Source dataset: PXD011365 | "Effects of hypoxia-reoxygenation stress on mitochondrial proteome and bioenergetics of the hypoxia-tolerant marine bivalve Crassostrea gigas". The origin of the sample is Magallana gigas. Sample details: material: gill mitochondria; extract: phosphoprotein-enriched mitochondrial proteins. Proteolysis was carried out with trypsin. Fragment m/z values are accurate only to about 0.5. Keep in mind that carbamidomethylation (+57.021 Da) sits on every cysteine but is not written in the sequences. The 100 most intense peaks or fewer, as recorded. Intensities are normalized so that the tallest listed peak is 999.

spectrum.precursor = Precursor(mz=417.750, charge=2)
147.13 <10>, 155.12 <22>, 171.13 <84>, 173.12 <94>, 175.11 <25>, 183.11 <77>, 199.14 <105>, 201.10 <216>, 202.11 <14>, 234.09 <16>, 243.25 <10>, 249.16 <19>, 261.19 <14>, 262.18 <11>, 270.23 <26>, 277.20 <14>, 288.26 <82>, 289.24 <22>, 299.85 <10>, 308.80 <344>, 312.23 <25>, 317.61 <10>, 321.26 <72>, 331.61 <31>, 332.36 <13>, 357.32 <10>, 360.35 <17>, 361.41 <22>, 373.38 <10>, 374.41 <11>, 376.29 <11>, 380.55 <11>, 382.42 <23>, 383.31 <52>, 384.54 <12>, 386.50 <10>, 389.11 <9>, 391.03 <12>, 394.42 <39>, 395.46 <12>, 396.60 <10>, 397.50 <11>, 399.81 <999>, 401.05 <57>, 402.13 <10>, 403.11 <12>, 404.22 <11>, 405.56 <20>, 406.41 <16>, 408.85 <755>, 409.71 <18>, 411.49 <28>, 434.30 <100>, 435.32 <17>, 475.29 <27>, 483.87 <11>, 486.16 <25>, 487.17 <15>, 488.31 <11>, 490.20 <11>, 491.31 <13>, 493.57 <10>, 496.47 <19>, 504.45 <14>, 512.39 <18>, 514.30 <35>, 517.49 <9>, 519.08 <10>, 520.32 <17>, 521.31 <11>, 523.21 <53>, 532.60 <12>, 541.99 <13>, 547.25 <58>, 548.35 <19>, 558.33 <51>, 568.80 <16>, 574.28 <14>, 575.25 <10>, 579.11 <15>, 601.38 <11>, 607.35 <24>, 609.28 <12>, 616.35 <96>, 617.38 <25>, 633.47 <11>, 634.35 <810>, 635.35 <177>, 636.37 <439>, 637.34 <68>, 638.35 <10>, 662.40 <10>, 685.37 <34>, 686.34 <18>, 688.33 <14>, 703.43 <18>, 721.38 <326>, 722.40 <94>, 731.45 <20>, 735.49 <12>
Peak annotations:
ion	m/z
y3	321.26
y4	434.30
y5	547.25
y6	634.35
y7	721.38
y7(2+)	361.41
b2	201.10
b3	288.26
b5	514.30
y6-H2O	616.35
y6-H2O(2+)	308.80
b2-H2O	183.11
b3-H2O	270.23
b4-H2O	383.31
a2	173.12
prec-H2O(2+)	408.85
y4+i	435.32
y5+i	548.35
y6+i	635.35
y7+i	722.40
Top hit: ISSLLSSK (0.98)
Mods: none
Theoretical neutral mass: 833.4858 Da
Matched intensity: 54%
Backbone bonds with an ion: 5 of 7
Observed mass: 833.485 Da